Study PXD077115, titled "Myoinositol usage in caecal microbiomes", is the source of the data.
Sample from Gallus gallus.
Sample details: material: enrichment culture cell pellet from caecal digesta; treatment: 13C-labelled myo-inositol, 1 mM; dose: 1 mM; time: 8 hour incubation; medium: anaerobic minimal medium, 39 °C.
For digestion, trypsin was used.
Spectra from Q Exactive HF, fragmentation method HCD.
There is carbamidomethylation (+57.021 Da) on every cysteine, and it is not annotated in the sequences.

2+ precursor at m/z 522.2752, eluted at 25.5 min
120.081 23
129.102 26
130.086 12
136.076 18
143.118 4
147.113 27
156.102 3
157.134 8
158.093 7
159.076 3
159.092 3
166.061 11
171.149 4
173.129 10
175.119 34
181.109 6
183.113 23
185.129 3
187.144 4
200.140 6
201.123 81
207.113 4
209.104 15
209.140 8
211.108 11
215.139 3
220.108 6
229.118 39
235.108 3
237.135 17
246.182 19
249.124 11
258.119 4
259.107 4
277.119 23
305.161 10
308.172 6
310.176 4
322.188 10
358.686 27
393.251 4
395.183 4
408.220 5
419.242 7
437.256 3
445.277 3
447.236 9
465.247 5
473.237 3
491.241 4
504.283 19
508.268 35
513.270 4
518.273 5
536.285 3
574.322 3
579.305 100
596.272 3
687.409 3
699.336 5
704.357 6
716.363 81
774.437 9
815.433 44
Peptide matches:
- EVVHAWFR	99%
Mods: none; Cleavages seen: 6 of 7; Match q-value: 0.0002
Assigned peaks:
ion	m/z
y(1)	175.12
y(2)	322.19
y(3)	508.27
y(4)	579.31
y(5)	716.36
y(5) 2+	358.69
y(6)	815.43
y(6) 2+	408.22
b(2)	229.12
b(4)	465.25
b(5)	536.29
y(1)-NH3	158.09
y(2)-NH3	305.16
y(3)-NH3	491.24
y(5)-NH3	699.34
b(2)-H2O	211.11
b(3)-H2O	310.18
b(4)-H2O	447.24
b(5)-H2O	518.27
b(6)-H2O	704.36
a(2)	201.12
precursor-H2O 2+	513.27
internal-HA-CO	181.11
internal-HA	209.10
internal-VH-CO	209.14
internal-VH	237.14
internal-VHA	308.17
internal-HAW	395.18
immonium F	120.08
immonium W	159.09